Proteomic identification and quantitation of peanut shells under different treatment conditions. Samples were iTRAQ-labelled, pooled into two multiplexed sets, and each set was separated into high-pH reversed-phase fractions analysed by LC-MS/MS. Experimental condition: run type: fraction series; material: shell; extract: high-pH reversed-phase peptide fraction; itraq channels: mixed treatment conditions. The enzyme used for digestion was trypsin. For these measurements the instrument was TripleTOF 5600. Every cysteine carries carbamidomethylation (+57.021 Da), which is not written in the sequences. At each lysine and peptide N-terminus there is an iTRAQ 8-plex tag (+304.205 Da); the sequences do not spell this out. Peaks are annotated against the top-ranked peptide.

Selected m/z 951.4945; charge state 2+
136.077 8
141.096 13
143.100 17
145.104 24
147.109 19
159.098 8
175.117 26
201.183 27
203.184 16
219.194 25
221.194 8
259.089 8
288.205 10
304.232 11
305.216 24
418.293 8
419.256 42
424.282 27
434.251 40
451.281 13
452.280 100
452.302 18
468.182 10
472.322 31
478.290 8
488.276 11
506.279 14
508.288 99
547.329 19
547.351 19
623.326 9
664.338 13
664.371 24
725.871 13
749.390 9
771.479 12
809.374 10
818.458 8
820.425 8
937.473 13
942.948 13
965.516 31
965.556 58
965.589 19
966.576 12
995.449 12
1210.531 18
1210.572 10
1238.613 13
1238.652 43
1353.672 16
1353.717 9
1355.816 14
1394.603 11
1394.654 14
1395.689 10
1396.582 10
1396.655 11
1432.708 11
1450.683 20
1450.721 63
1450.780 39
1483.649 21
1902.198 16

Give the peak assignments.
175.12 is y1 | 424.28 is a1 | 452.28 is b1 | 472.32 is y4 | 664.37 is b3 | 725.87 is y14²⁺ | 771.48 is y7 | 820.43 is b13-NH3²⁺ | 937.47 is b6 | 965.56 is y9 | 1238.65 is y12 | 1353.67 is y13 | 1432.71 is y14-H2O | 1450.72 is y14

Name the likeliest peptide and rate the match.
{"FPN[Deamidated]GTN[Deamidated]GHALDILAR": "almost certain, 99%"}